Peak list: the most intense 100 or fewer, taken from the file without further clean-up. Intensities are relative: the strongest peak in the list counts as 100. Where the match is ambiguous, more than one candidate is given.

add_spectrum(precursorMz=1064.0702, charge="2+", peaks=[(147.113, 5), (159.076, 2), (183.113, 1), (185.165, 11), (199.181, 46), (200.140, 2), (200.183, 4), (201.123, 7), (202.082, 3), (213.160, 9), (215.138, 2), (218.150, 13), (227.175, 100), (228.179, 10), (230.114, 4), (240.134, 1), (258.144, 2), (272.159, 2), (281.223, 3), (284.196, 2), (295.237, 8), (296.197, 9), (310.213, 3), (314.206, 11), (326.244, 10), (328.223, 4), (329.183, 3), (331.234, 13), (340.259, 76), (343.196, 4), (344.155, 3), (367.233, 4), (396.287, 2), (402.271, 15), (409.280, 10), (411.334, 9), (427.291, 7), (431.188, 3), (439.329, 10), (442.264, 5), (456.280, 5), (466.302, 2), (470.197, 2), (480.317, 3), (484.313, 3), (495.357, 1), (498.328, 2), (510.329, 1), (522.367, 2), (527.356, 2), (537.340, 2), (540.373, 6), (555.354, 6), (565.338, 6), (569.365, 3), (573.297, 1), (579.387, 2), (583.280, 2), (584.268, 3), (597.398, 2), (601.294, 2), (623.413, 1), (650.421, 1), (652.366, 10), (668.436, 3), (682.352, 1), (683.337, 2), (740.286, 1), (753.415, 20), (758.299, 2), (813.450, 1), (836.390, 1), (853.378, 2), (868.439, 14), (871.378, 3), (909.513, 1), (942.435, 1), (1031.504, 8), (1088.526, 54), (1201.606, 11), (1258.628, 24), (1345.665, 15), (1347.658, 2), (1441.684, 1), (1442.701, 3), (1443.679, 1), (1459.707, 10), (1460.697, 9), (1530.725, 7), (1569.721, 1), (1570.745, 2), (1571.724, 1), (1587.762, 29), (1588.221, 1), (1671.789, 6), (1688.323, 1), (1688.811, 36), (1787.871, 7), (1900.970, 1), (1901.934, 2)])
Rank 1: IILVTGANSGIGYDTSYALAK
Est. probability: 99%
Elemental formula: C96H155N23O31
Calculated monoisotopic mass: 2126.1259 Da
Mass error: -0.0 ppm
Matched intensity: 82%
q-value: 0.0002
Taxon: Verticillium dahliae
Neutral mass: 2126.126 Da
Order not shown by the fragments: none
Assigned peaks:
147.113 → y1
159.076 → internal TG
185.165 → internal LV-CO
199.181 → a2
200.140 → y2-H2O
200.183 → a2 M+1
201.123 → y2-NH3
202.082 → internal NS
213.160 → internal LV
218.150 → y2
227.175 → b2
228.179 → b2 M+1
230.114 → internal TGA
240.134 → internal VTG-H2O
258.144 → internal VTG
314.206 → y3-NH3
326.244 → internal ILV
329.183 → internal VTGA
331.234 → y3
340.259 → b3
344.155 → internal TGAN
402.271 → y4
411.334 → a4
427.291 → internal ILVT
439.329 → b4
522.367 → b5-H2O
540.373 → b5
565.338 → y5
579.387 → b6-H2O
597.398 → b6
650.421 → b7-H2O
652.366 → y6
668.436 → b7
753.415 → y7
836.390 → y17-NH3++
868.439 → y8
909.513 → b10-NH3
1031.504 → y9
1088.526 → y10
1201.606 → y11
1258.628 → y12
1345.665 → y13
1441.684 → y14-H2O
1459.707 → y14
1570.745 → y16-NH3
1587.762 → y16
1671.789 → y17-NH3
1688.811 → y17
1787.871 → y18
1900.970 → y19

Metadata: Taxonomy: Verticillium dahliae JR2. Sample details: strain: JR2; material: mycelium; medium: potato dextrose medium; time: 5 days growth; extract: GFP-Trap pull-down eluate. Protein cleavage by trypsin. Mass spectrometer used: Q Exactive HF. Peaks come from MaxQuant's processed lists, in which most multiply charged fragments are given as 1+.